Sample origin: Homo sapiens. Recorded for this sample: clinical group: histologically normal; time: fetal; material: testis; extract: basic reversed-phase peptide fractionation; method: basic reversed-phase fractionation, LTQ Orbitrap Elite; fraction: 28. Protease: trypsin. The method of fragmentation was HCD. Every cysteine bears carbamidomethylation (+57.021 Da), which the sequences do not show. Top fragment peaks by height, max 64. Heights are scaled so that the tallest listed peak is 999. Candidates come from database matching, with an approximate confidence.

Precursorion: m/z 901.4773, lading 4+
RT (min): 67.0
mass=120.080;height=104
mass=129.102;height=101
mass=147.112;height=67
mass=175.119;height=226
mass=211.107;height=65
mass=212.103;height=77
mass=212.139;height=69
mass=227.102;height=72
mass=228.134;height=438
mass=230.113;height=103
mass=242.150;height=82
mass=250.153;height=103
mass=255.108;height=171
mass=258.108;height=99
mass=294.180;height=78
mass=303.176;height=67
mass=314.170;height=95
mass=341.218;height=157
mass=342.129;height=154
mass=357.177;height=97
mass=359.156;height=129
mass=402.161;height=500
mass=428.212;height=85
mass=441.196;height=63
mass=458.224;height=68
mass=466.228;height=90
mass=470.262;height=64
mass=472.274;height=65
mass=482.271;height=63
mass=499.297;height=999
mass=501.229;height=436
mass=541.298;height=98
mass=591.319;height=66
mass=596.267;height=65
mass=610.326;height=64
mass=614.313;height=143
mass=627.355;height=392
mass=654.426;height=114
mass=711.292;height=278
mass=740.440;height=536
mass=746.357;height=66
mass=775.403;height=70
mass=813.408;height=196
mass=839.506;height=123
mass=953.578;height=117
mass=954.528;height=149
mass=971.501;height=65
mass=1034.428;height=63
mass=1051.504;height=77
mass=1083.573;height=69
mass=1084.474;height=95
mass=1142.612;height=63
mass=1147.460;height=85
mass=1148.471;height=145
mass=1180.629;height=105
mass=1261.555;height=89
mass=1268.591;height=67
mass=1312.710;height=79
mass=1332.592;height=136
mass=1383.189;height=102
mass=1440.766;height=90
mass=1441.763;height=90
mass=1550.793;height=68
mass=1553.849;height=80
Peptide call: [Carbamyl]-TQEVLQAVAEKVKEESQLPGTGGPEDVLQPVQR 0.90
PTMs: carbamylation on the N-terminus
Error: +5.9 ppm
Source protein: A-kinase anchor protein 12 (AKAP12, Q02952)
Location: 1039-1071
Taxon: Homo sapiens
Neutral mass: 3601.880 Da
Explained peaks:
  175.119 y1
  212.103 int. GGP
  227.102 int. PE
  228.134 int. VQ
  230.113 int. QE-CO
  242.150 int. LQ
  250.153 y4 2+
  255.108 b2-H2O
  258.108 int. QE
  303.176 y2
  341.218 int. VLQ
  342.129 int. PED
  357.177 int. QEV
  402.161 b3
  441.196 int. PEDV
  458.224 int. ESQL
  470.262 int. QEVL
  482.271 y4-NH3
  499.297 y4
  501.229 b4
  610.326 y5-NH3
  614.313 b5
  627.355 y5
  740.440 y6
  775.403 y15 2+
  813.408 b7
  839.506 y7
  954.528 y8
  1083.573 y9
  1180.629 y10